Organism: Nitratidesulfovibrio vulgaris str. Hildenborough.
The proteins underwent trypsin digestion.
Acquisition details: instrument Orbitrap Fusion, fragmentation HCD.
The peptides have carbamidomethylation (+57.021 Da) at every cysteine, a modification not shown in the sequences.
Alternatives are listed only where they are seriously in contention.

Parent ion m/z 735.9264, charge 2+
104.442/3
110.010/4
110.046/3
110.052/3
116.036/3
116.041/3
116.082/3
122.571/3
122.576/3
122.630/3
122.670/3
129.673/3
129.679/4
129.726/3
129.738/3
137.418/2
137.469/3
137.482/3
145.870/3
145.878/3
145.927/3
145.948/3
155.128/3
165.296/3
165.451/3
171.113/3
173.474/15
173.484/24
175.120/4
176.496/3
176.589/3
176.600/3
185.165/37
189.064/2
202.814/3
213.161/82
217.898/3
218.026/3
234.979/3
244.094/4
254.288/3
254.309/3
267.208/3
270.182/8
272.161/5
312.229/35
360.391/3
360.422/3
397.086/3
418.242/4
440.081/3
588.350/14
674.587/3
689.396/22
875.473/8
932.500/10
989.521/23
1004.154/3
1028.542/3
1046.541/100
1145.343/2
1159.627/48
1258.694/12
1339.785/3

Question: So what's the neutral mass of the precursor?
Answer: 1469.838 Da, found by subtracting 1.00728 from the m/z and multiplying the difference by 2.

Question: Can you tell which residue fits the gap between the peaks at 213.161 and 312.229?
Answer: The match is valine (V): gap 99.068, residue mass 99.068.

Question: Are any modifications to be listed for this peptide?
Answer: No, none.

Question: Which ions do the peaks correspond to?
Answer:
mz,ion
175.120,y1 +R
418.242,y4 +TAA
588.350,y6 +GL
689.396,y7 +T
875.473,y8 +W
932.500,y9 +G
989.521,y10 +G
1046.541,y11 +G
1159.627,y12 +L
1258.694,y13 +V
213.161,b2 +VL
312.229,b3 +V
185.165,a2
171.113,internal LG
270.182,internal VLG
272.161,internal TGL

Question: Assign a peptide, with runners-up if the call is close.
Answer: VLVLGGGWTGLTAAR
Probability: 99%

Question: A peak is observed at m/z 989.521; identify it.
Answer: The annotation at m/z 989.521 is y10, which stands for the last 10 residues (GGWTGLTAAR), charge 1+.